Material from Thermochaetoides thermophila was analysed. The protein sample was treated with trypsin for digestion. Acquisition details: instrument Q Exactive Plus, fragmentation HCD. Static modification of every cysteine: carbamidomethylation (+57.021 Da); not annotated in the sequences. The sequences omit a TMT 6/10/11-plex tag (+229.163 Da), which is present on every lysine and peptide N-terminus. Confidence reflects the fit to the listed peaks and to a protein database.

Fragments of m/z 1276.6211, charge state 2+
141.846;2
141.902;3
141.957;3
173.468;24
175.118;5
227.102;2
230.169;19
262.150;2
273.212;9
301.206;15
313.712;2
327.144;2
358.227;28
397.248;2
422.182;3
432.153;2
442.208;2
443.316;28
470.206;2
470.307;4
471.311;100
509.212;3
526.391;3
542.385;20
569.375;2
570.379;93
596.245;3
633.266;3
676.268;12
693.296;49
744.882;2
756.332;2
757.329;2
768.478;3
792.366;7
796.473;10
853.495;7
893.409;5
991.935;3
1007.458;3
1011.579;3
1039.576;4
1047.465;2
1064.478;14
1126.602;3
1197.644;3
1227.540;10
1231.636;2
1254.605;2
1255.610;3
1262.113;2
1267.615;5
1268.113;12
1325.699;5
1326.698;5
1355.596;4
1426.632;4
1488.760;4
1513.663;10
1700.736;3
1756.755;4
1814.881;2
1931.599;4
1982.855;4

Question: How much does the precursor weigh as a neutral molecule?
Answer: It comes to 2551.228 Da, via (m/z − 1.00728) × 2.

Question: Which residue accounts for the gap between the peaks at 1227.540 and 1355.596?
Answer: Delta = 128.056; match: glutamine (Q) (residue mass 128.059).

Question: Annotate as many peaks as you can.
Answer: 175.118 y1 +R, 262.150 y2 +S, 422.182 y3 +C, 509.212 y4 +S, 596.245 y5 +S, 693.296 y6 +P, 792.366 y7 +V, 893.409 y8 +T, 1007.458 y9 +N, 1064.478 y10 +G, 1227.540 y11 +Y, 1355.596 y12 +Q, 1426.632 y13 +A, 1513.663 y14 +S, 757.329 y14^2+, 1756.755 y16 +GW, 1982.855 y18 +PE, 991.935 y18^2+, 301.206 b1 +A, 358.227 b2 +G, 471.311 b3 +I, 570.379 b4 +V, 796.473 b6 +PE, 853.495 b7 +G, 1039.576 b8 +W, 1126.602 b9 +S, 1197.644 b10 +A, 1325.699 b11 +Q, 1488.760 b12 +Y, 676.268 y6-NH3, 273.212 a1, 443.316 a3, 542.385 a4, 768.478 a6, 1011.579 a8, 1267.615 prec-H2O^2+, 1268.113 prec-NH3^2+, 227.102 internal-PE, 432.153 internal-PSSC, 230.169 intact tag, 1326.698 b11 isotope

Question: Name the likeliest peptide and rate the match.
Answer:
1. AGIVPEGWSAQYGNTVPSSCSR (confident, 99%)

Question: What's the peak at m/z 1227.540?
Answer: Peak m/z 1227.540 -> y11: the last 11 residues (YGNTVPSSCSR), charge 1+.

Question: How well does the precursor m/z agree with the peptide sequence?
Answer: The calculated m/z is 1276.6237, so the error is -2.0 ppm.

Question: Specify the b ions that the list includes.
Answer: b1, b2, b3, b4, b6, b7, b8, b9, b10, b11 and b12.